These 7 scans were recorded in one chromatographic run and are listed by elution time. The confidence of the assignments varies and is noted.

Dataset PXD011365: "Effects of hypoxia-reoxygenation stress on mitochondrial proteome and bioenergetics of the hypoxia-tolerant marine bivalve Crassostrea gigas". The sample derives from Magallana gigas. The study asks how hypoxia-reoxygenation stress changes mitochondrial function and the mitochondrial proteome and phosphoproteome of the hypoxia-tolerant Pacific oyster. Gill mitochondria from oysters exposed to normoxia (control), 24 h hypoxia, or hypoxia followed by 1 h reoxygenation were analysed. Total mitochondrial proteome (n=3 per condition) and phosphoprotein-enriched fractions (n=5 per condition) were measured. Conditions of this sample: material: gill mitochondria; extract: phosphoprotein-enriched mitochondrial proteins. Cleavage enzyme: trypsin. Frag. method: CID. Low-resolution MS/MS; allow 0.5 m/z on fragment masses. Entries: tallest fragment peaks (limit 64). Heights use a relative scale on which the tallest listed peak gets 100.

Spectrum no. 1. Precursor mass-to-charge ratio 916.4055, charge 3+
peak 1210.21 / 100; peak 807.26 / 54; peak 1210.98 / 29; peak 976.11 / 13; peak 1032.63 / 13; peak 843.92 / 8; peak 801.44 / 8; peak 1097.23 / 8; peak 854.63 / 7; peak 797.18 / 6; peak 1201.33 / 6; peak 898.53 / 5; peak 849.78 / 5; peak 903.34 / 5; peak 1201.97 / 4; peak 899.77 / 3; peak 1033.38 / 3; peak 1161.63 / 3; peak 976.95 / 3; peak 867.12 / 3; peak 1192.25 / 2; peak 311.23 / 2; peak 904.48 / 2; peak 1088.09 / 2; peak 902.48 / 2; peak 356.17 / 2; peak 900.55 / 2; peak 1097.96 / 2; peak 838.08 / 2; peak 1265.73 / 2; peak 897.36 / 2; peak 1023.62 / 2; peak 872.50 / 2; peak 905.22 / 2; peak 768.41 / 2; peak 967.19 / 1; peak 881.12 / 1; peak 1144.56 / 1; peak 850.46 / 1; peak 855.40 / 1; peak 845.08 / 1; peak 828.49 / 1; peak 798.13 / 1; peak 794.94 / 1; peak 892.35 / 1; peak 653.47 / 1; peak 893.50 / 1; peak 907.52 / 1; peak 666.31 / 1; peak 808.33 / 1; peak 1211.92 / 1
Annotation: b3-18 at 311.23; y3-18 at 356.17; y21^3 at 807.26; y22-18^3 at 843.92; y22^3 at 849.78; y15^2 at 854.63; y17^2 at 976.11; y18^2 at 1032.63; y19-18^2 at 1088.09; y19^2 at 1097.23; y20^2 at 1161.63; y21^2 at 1210.21
Interpretation: EAQPEELNEN(deam)GTEETNNTEDKNKI
Posterior probability: 0.65
Competing matches: EAQPEELN(deam)ENGTEETNNTEDKNKI (0.05); EAQPEELNENGTEETNN(deam)TEDKNKI (0.05)
The peaks do not settle the modification site.

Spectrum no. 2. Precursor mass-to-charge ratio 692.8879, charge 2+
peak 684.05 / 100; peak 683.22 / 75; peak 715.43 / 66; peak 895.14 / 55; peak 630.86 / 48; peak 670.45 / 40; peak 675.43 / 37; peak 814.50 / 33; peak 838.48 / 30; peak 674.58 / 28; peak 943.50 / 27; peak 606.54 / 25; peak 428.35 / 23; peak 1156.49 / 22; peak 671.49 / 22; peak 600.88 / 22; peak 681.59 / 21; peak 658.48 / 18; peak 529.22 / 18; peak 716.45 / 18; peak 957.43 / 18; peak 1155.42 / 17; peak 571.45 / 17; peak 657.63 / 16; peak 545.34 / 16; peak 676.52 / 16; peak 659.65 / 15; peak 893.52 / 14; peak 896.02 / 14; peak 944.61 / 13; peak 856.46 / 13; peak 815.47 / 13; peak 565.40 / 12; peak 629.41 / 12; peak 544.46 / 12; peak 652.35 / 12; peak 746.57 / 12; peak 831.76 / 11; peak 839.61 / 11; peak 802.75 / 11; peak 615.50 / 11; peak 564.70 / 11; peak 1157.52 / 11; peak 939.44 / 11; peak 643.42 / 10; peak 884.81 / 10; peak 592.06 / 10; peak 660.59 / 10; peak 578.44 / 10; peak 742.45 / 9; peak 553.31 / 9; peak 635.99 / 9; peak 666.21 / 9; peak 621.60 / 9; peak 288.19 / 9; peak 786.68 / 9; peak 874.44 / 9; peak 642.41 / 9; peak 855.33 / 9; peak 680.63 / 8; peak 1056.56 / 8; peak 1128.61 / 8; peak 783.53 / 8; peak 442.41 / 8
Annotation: y4 at 428.35; b5 at 442.41; b6-18 at 553.31; b6 at 571.45; y12^2 at 600.88; b7-18 at 652.35; y6 at 658.48; b7 at 670.45; b7 isotope at 671.49; precursor-18^2 at 684.05; y7 at 715.43; y7 isotope at 716.45; y8 at 814.50; y8 isotope at 815.47; b9-18 at 838.48; b9-18 isotope at 839.61; b9 at 856.46; b10-18 at 939.44; y9 at 943.50; y9 isotope at 944.61; b10 at 957.43; y10 at 1056.56
Interpretation: LASGLEVGETPIAK
Posterior probability: 0.99
Molecular formula: C61H105N15O21; Mass error: +0.2 ppm; Bond coverage: 8 of 13; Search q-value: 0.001; Peptide ends: one end was not made by the enzyme

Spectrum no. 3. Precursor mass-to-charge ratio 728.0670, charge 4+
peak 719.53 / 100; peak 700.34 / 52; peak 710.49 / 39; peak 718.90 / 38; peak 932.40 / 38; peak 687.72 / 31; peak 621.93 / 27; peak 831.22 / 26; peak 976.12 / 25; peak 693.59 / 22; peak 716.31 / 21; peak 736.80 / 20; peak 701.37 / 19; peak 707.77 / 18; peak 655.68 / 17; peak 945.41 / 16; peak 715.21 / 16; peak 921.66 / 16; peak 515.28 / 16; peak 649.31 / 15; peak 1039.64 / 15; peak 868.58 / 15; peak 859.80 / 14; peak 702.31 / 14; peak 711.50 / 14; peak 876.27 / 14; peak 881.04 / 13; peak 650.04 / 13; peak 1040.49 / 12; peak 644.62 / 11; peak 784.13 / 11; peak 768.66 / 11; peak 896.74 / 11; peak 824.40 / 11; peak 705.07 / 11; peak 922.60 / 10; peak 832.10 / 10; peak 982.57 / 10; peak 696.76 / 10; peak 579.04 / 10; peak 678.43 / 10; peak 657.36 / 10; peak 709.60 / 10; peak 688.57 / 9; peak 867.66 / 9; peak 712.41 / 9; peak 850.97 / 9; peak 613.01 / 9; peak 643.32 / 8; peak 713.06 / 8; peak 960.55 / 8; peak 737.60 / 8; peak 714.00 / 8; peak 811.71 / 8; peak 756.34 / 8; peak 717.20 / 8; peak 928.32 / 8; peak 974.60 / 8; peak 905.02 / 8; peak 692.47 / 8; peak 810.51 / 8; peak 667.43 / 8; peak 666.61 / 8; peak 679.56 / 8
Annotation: y5 at 643.32; y6 at 700.34; y6 isotope at 701.37; b12^2 at 719.53; b13^2 at 784.13; b22^3 at 810.51; y7 at 831.22; y7 isotope at 832.10; b16^2 at 896.74; b17^2 at 932.40; y8 at 945.41; b8 at 960.55; b18^2 at 982.57; b19^2 at 1039.64
Interpretation: YSPRDEPDFSKDEPAGATNMGYM(ox)GEK via the M+1 peak
Posterior probability: 0.95
Molecular formula: C123H182N32O46S2; Bond coverage: 10 of 25; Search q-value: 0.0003

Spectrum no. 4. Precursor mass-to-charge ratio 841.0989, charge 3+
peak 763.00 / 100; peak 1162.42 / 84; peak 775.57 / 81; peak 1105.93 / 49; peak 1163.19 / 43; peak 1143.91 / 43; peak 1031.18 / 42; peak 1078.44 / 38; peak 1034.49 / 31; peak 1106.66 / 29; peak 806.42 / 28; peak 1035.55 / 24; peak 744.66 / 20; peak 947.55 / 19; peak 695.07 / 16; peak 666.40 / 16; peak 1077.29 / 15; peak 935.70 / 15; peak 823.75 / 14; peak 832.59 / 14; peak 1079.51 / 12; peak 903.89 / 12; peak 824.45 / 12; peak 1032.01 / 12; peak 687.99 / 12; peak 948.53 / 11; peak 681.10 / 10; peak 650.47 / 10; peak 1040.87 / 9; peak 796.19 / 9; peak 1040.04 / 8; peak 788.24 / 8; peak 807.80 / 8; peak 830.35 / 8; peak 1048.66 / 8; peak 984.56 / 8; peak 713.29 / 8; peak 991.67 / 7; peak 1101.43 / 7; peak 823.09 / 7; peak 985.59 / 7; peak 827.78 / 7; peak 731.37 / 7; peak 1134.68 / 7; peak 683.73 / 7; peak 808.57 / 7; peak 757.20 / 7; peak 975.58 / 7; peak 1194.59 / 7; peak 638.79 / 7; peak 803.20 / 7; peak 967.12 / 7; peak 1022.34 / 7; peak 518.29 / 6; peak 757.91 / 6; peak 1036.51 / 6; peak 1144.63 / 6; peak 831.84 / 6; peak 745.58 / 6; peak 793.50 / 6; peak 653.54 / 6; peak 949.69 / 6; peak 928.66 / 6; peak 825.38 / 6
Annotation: y5 at 650.47; b7 at 653.54; b13^2 at 695.07; b14^2 at 744.66; b15^2 at 788.24; y8 at 947.55; y8 isotope at 948.53; y9 at 1034.49; y9 isotope at 1035.55; y18^2 at 1048.66; y19^2 at 1077.29; y20^2 at 1105.93; y21^2 at 1162.42
Interpretation: VVIGGQVEEGEKYVSPTVLTDC(pam)K
Posterior probability: 0.70

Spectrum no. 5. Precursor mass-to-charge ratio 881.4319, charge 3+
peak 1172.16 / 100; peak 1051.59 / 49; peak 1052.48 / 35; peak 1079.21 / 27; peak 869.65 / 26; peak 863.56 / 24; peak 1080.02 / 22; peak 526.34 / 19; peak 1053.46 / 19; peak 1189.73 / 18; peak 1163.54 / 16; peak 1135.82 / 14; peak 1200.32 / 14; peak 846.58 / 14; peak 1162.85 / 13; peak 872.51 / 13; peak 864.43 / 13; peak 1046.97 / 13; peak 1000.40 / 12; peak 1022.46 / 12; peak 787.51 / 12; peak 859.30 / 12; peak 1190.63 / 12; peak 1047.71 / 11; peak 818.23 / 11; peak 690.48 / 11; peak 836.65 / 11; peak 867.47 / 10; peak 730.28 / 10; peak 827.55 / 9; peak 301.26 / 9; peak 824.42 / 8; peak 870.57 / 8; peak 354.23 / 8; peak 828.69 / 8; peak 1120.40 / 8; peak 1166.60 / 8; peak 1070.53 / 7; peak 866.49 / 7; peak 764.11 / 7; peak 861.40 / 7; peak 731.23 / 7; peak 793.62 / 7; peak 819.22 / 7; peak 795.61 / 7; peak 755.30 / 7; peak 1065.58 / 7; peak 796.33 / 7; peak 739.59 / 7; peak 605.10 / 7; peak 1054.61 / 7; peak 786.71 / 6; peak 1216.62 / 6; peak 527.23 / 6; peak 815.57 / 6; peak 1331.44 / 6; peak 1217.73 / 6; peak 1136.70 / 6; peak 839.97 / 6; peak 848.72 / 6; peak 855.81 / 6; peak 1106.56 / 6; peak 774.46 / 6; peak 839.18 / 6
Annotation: b3-18 at 354.23; y9^2 at 526.34; y12^2 at 690.48; b12-18^2 at 730.28; b12^2 at 739.59; y13^2 at 764.11; y6 at 796.33; y17^2 at 1022.46; y9 at 1051.59; y9 isotope at 1052.48; y18^2 at 1079.21; y19^2 at 1135.82; b20^2 at 1166.60; b11-18 at 1331.44
Interpretation: ENQINEEEEFSKIPTGLMELYK via the M+1 peak
Posterior probability: 0.90
Molecular formula: C116H181N27O41S; Bond coverage: 9 of 21; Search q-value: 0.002

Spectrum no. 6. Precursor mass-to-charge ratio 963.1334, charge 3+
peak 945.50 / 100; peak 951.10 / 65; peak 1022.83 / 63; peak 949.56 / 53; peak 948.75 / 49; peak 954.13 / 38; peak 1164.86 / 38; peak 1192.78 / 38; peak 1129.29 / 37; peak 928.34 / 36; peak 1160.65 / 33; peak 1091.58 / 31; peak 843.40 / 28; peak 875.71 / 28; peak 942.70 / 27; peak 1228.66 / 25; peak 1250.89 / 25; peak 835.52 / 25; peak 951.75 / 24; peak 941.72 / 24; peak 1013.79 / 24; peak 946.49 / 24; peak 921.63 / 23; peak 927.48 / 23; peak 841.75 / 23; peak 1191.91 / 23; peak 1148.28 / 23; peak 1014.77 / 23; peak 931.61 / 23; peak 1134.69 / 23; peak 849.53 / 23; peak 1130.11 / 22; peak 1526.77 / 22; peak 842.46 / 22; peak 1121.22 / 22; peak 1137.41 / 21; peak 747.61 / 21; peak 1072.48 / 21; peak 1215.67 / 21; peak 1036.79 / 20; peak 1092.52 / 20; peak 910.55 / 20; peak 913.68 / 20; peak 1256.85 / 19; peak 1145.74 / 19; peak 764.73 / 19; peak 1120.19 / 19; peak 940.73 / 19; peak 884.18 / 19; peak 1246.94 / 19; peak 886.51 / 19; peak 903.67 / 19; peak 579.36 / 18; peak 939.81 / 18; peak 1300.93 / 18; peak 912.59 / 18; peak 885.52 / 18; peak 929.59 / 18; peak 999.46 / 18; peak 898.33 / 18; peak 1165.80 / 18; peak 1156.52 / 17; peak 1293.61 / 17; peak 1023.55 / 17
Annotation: y4 at 579.36; y13^2 at 764.73; y15^2 at 841.75; b8 at 843.40; y17^2 at 949.56; y18^2 at 1022.83; y19^2 at 1072.48; b10 at 1091.58; b10 isotope at 1092.52; y21^2 at 1164.86; y22^2 at 1215.67; b24^2 at 1300.93
Interpretation: VDDQTGQVFTN(deam)GPSLFSDQGTIYQLR
Posterior probability: 0.25
Competing matches: VDDQTGQVFTNGPSLFSDQGTIYQLR via the M+1 peak (0.10); VDDQTGQVFTNGPSLFSDQ(deam)GTIYQLR (0.05)

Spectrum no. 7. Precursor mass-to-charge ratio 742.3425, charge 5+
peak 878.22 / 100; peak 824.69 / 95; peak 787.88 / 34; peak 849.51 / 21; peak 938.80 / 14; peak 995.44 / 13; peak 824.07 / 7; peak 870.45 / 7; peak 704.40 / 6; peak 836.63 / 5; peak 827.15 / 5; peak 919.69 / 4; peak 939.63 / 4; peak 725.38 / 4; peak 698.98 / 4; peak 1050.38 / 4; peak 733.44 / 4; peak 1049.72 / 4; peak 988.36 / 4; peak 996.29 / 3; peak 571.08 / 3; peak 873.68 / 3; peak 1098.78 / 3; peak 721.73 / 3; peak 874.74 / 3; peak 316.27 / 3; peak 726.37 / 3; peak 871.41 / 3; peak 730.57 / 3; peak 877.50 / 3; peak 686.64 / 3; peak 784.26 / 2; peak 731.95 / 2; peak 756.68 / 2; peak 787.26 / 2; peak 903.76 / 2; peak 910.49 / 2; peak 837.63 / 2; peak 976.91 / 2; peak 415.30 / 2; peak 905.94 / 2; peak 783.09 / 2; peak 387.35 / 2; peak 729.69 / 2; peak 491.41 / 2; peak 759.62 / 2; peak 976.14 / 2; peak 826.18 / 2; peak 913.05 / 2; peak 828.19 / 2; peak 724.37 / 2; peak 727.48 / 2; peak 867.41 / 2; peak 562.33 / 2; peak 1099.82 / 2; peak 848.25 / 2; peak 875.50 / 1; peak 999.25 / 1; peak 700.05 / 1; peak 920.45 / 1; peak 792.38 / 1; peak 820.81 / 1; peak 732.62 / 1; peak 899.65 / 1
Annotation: b3 at 316.27; b4 at 415.30; b6 at 725.38; b8-18 at 877.50; y26^3 at 938.80; y28^3 at 995.44
Interpretation: AEDVFYGLGFMMALAKHDAEN(deam)GENDIAAHDIGER
Posterior probability: 0.60
Competing matches: AEDVFYGLGFMMALAKHDAENGENDIAAHDIGER via the M+1 peak (0.20); AEDVFYGLGFMMALAKHDAENGEN(deam)DIAAHDIGER (0.05)